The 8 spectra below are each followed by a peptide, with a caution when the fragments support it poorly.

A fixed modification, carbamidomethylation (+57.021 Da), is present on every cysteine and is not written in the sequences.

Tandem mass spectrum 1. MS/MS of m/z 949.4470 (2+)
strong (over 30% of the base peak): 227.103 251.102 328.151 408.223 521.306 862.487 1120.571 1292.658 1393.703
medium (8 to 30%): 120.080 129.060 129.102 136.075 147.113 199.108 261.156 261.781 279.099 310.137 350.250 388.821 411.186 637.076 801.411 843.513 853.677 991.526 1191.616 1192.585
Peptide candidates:
#1 DYPETTAEEPLMLFNK (confidence 0.99)
Formula: C85H128N18O29S
Calculated mass: 1896.8815 Da
Explained intensity: 83%
Fragment matches: 120.08: imm(F); 129.10: y(1)-H2O; 136.08: imm(Y); 147.11: y(1); 199.11: internal PE-CO; 227.10: internal PE; 251.10: a(2); 261.16: y(2); 279.10: b(2); 310.14: internal PET-H2O; 328.15: internal PET; 408.22: y(3); 521.31: y(4); 862.49: y(7); 991.53: y(8); 1120.57: y(9); 1191.62: y(10); 1292.66: y(11); 1393.70: y(12)

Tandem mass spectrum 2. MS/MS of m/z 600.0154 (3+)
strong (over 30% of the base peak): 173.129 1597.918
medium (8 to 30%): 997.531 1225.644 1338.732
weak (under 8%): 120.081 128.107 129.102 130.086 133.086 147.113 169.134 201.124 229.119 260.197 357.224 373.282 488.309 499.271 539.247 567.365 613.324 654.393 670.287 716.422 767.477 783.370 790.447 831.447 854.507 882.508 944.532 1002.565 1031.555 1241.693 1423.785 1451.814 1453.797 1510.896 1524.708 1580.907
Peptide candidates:
#1 SISLRPLSLDDLDLLK (confidence 0.99)
Formula: C80H140N20O26
Calculated mass: 1797.0248 Da
Explained intensity: 70%
Fragment matches: 129.10: y(1)-H2O; 130.09: y(1)-NH3; 147.11: y(1); 173.13: a(2); 201.12: b(2); 229.12: internal LD; 260.20: y(2); 357.22: internal SLR; 373.28: y(3); 488.31: y(4); 654.39: b(6); 716.42: y(6); 767.48: b(7); 831.45: y(7); 854.51: b(8); 944.53: y(8); 1031.56: y(9); 1241.69: y(11); 1510.90: y(13); 1580.91: y(14)-NH3; 1597.92: y(14)

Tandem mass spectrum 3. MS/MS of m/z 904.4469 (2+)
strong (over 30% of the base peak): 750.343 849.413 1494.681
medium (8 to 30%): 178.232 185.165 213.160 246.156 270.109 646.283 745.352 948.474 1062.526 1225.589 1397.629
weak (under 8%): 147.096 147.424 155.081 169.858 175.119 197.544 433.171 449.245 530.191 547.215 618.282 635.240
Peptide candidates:
#1 VLTPGDYNVVPYEDAR (confidence 0.99)
Formula: C81H122N20O27
Calculated mass: 1806.8788 Da
Explained intensity: 87%
Fragment matches: 155.08: internal PG; 175.12: y(1); 185.17: a(2); 213.16: b(2); 246.16: y(2); 270.11: internal PGD; 433.17: internal PGDY; 547.22: internal PGDYN; 646.28: internal PGDYNV; 750.34: y(6); 849.41: y(7); 948.47: y(8); 1062.53: y(9); 1225.59: y(10); 1397.63: y(12); 1494.68: y(13)

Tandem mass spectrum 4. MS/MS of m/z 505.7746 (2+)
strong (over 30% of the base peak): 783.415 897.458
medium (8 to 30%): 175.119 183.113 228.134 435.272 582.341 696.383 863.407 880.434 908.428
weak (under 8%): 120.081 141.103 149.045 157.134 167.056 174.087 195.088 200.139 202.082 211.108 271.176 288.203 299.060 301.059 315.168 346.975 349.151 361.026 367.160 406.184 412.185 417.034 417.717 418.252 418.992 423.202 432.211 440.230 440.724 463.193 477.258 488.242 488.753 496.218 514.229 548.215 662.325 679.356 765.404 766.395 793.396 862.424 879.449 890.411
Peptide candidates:
#1 INSNFFLR (confidence 0.99)
Formula: C47H71N13O12
Calculated mass: 1009.5345 Da
Explained intensity: 79%
Fragment matches: 120.08: imm(F); 174.09: internal NS-CO; 175.12: y(1); 200.14: a(2); 202.08: internal NS; 211.11: b(2)-NH3; 228.13: b(2); 271.18: y(2)-NH3; 288.20: y(2); 315.17: b(3); 349.15: internal SNF; 412.19: b(4)-NH3; 435.27: y(3); 440.23: y(7)-H2O++; 440.72: y(7)-NH3++; 463.19: internal NSNF; 496.22: internal SNFF; 582.34: y(4); 679.36: y(5)-NH3; 696.38: y(5); 765.40: y(6)-H2O; 766.40: y(6)-NH3; 783.42: y(6); 879.45: y(7)-H2O; 880.43: y(7)-NH3; 897.46: y(7)

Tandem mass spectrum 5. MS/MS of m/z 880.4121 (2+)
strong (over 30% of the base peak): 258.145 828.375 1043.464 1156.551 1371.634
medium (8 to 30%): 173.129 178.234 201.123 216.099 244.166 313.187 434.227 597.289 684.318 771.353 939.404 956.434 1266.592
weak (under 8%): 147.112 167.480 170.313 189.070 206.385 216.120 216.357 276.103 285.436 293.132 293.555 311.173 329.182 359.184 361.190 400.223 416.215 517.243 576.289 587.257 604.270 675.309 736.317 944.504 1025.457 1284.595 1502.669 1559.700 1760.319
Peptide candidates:
#1 SIGMSQISQGSSYGTEK (confidence 0.99)
Formula: C72H118N20O29S
Calculated mass: 1758.8094 Da
Explained intensity: 85%
Fragment matches: 147.11: y(1); 173.13: a(2); 189.07: internal GM; 201.12: b(2); 216.10: internal SQ; 258.15: b(3); 276.10: internal GMS; 311.17: internal SQI-H2O; 329.18: internal SQI; 416.22: y(4)-H2O; 434.23: y(4); 587.26: b(6)-NH3; 597.29: y(5); 604.27: b(6); 684.32: y(6); 771.35: y(7); 828.38: y(8); 939.40: y(9)-NH3; 956.43: y(9); 1025.46: y(10)-H2O; 1043.46: y(10); 1156.55: y(11); 1266.59: y(12)-H2O; 1284.60: y(12); 1371.63: y(13); 1502.67: y(14); 1559.70: y(15)

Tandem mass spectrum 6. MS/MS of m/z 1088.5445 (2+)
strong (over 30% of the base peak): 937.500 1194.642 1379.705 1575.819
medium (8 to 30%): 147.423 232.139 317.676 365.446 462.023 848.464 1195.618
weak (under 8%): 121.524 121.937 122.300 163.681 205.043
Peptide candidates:
#1 AAEQNSPVGQSGLGIMYLQGR (confidence 0.90)
Formula: C92H150N28O31S
Calculated mass: 2175.0743 Da
Explained intensity: 69%
Fragment matches: 232.14: y(2); 937.50: y(8); 1194.64: y(11); 1379.71: y(13); 1575.82: y(15)

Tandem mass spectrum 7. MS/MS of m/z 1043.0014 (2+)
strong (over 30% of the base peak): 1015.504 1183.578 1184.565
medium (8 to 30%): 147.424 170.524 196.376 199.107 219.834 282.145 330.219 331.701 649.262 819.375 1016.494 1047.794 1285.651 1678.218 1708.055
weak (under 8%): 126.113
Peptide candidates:
#1 SVPTTSNNTPAPVAVEEDEK (confidence 0.60)
#2 anything else (confidence 0.40)
Fragment matches: 199.11: internal PT; 649.26: y(5); 819.38: y(7); 1015.50: y(9); 1183.58: y(11)

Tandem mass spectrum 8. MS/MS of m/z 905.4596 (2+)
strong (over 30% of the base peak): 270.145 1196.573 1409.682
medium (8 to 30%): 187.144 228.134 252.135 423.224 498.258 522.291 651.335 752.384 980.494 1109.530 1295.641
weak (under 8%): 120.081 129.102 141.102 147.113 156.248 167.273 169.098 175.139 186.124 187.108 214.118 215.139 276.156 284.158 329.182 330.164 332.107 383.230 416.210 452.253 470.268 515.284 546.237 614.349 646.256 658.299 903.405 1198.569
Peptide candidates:
#1 VSTLNVSEDITEVFEK (confidence 0.99)
Formula: C79H128N18O30
Calculated mass: 1808.9044 Da
Explained intensity: 87%
Fragment matches: 120.08: imm(F); 129.10: y(1)-H2O; 147.11: y(1); 169.10: b(2)-H2O; 186.12: internal NV-CO; 187.11: b(2); 187.14: internal TL-CO; 214.12: internal NV; 215.14: internal TL; 228.13: internal LN; 270.15: b(3)-H2O; 276.16: y(2); 329.18: internal TLN; 330.16: internal DIT; 332.11: internal SED; 383.23: b(4)-H2O; 423.22: y(3); 498.26: b(5)-NH3; 515.28: b(5); 522.29: y(4); 614.35: b(6); 651.34: y(5); 752.38: y(6); 980.49: y(8); 1109.53: y(9); 1196.57: y(10); 1295.64: y(11); 1409.68: y(12)

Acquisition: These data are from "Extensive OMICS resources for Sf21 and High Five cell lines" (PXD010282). Species listed for the study: Spodoptera frugiperda and Trichoplusia ni. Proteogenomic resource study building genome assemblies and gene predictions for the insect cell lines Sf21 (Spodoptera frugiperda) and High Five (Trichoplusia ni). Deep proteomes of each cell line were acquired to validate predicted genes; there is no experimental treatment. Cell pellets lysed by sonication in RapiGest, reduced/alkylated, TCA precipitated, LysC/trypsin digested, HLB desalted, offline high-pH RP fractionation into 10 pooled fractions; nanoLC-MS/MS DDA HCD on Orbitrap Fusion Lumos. Proteins were cut into peptides with trypsin. Processing: isotope clusters collapsed and converted to charge 1; other peaks left as measured.